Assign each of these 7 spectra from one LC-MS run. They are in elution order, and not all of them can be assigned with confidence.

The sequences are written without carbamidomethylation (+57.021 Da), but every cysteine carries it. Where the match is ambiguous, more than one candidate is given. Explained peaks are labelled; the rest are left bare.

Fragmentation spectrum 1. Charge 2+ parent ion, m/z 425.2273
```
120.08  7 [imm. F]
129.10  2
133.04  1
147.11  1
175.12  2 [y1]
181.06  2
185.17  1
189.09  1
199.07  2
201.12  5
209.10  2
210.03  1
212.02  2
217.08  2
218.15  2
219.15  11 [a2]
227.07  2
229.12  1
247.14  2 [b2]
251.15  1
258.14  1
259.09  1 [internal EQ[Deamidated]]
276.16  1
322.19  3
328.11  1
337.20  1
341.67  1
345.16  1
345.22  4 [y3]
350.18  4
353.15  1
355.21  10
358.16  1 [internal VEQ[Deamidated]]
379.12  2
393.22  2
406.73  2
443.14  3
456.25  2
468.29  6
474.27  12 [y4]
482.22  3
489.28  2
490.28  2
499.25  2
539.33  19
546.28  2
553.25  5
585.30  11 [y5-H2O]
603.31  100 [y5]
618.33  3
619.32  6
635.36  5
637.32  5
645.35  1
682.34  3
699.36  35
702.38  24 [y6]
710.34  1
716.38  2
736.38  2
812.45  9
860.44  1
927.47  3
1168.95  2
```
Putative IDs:
1) FVEQ[Deamidated]VAR (confident, 99%)
Monoisotopic mass: 848.4392 Da | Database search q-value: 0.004 | Measured neutral mass: 848.440 Da

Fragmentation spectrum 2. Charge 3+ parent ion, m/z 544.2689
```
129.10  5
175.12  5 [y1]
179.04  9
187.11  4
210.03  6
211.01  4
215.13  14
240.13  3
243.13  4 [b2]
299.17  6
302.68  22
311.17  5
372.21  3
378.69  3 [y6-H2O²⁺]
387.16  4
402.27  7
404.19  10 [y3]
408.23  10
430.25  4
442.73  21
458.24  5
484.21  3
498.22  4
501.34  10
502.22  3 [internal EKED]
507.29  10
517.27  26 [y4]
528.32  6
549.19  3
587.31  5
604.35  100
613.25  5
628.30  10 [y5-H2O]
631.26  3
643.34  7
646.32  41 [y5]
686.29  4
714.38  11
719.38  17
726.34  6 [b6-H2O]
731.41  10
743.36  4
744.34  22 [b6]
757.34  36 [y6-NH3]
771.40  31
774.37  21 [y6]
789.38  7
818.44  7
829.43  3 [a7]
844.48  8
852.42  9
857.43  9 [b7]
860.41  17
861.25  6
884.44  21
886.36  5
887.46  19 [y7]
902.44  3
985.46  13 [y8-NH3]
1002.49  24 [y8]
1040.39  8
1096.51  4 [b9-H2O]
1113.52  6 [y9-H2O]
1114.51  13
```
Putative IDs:
1) LQ[Deamidated]EKEDLQELNDR (confident, 98%)
Monoisotopic mass: 1629.7846 Da | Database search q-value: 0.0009 | Measured neutral mass: 1629.785 Da

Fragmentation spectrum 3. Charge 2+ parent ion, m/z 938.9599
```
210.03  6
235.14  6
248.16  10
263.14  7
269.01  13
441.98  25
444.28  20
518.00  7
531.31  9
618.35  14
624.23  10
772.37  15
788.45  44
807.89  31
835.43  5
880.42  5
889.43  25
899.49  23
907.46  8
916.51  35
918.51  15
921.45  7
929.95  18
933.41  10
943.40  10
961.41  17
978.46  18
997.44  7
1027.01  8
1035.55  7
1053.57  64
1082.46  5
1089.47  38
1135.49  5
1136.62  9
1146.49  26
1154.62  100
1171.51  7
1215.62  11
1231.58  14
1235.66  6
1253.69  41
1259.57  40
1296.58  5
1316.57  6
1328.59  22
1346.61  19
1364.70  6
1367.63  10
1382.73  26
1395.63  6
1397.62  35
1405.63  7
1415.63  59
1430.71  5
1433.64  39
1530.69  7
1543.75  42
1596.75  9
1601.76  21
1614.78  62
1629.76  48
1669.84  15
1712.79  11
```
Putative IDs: no reliable match
Measured neutral mass: 1875.905 Da

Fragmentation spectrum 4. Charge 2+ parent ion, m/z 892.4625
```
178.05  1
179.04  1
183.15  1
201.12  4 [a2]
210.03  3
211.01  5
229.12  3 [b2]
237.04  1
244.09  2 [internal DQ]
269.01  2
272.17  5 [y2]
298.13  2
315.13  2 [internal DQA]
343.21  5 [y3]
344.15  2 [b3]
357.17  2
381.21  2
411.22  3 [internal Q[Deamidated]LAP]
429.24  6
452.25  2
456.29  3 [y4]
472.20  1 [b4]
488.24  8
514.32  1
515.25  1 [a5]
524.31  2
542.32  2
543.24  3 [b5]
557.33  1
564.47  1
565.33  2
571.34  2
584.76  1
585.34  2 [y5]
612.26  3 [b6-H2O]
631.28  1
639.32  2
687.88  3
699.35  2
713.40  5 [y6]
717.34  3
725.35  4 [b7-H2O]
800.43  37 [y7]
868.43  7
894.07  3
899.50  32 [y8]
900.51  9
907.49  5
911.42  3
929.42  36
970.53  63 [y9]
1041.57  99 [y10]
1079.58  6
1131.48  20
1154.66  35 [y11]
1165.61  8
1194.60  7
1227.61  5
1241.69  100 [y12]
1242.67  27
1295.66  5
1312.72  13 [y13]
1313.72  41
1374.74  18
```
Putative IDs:
1) DLDQASLAAVSQQ[Deamidated]LAPR (probable, 95%)
Monoisotopic mass: 1782.9112 Da | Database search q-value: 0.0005 | Measured neutral mass: 1782.910 Da

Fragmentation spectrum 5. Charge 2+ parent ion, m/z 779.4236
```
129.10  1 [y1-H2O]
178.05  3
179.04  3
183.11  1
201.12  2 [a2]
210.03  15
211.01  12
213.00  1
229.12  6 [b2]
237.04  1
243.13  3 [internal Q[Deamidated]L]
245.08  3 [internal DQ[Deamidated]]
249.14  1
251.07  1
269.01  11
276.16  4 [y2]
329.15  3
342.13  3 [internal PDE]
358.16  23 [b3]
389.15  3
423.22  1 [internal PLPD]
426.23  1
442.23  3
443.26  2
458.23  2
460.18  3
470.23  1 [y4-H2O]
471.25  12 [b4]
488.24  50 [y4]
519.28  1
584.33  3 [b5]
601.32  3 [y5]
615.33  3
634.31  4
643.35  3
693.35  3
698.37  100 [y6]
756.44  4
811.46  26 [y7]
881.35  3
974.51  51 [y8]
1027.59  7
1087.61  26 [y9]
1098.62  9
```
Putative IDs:
1) LDQ[Deamidated]LIYIPLPDEK (confident, 99%)
Monoisotopic mass: 1556.8338 Da | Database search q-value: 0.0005 | Measured neutral mass: 1556.833 Da

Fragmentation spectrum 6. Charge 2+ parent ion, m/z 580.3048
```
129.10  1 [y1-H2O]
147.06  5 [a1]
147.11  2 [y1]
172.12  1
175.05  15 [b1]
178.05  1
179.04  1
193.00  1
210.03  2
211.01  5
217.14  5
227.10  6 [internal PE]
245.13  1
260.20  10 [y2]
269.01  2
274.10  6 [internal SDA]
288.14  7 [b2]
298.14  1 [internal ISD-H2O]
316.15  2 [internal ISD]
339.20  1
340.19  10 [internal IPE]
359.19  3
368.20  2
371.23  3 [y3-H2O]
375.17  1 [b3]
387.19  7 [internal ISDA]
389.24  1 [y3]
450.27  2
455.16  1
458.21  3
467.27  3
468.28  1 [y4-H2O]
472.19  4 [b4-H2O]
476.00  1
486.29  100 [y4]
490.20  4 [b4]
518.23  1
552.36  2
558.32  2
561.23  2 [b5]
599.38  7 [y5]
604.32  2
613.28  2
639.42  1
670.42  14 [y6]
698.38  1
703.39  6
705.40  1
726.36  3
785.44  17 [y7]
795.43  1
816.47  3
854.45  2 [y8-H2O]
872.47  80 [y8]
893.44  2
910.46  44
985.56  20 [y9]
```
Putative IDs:
1) [Carbamyl]-MISDAIPELK (probable, 90%)
Monoisotopic mass: 1158.5955 Da | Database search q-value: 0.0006 | Measured neutral mass: 1158.595 Da

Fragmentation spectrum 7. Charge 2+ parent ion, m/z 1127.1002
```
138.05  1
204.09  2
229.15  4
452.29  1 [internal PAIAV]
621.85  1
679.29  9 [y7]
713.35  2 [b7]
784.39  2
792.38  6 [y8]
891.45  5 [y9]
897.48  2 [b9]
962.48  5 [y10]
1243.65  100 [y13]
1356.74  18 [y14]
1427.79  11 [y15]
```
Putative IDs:
1) ALGVEQDLALPAIAVIGDQ[Deamidated]SSGK (likely, 80%)
Measured neutral mass: 2252.186 Da

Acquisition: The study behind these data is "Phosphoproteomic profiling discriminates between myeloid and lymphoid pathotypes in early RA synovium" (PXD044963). Organism(s): Homo sapiens. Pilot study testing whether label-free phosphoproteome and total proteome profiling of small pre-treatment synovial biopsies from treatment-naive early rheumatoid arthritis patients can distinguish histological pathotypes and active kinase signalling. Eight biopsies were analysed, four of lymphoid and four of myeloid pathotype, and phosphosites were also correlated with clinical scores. Sample conditions: material: synovial tissue biopsy; clinical group: rheumatoid arthritis, lymphoid pathotype; treatment: none (treatment-naive); extract: total proteome. Digested with trypsin. Which instrument? Q Exactive.